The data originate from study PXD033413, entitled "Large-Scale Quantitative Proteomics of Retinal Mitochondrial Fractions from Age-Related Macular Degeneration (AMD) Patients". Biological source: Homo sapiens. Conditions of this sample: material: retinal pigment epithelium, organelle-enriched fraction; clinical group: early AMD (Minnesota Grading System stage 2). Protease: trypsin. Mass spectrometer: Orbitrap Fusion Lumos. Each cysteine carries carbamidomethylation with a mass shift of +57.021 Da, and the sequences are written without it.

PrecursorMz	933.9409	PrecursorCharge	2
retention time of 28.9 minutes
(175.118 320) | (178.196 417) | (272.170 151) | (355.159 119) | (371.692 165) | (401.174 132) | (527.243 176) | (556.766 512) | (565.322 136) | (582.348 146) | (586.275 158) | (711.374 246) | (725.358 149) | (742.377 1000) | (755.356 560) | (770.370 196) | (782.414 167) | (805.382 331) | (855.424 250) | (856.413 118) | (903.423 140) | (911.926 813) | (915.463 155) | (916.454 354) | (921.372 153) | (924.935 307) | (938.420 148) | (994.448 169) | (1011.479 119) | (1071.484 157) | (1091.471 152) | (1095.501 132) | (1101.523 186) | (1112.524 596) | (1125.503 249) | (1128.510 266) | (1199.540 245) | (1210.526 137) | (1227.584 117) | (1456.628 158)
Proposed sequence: TPEQALDTPGDCPPGRR (strong)
Molecular formula: C76H123N25O28S; Calculated monoisotopic mass: 1865.8690 Da; Mass error: -0.9 ppm; Explained intensity: 50%; Backbone bonds with an ion: 7 of 16; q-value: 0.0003; Protein match: Endosomal/lysosomal proton channel TMEM175 (TMEM175, Q9BSA9); Position in protein: 6-22; Observed mass: 1865.867 Da; Order not fixed by the main ion series: T1-E3, Q4-A5, L6-D7, P9-D11, P13-R16
Fragment annotation: 742.377: y6 | 1112.524: y10 | 755.356: b7 | 556.766: y10++ | 175.118: y1 | 924.935: p-H2O++ | 1125.503: b11 | 770.370: y14++ | 527.243: b5 | 994.448: y9-NH3 | 725.358: y6-NH3 | 582.348: y5 | 1210.526: y11-NH3 | 565.322: y5-NH3 | 1095.501: y10-NH3 | 355.159: PEQ internal | 1011.479: y9 | 856.413: b8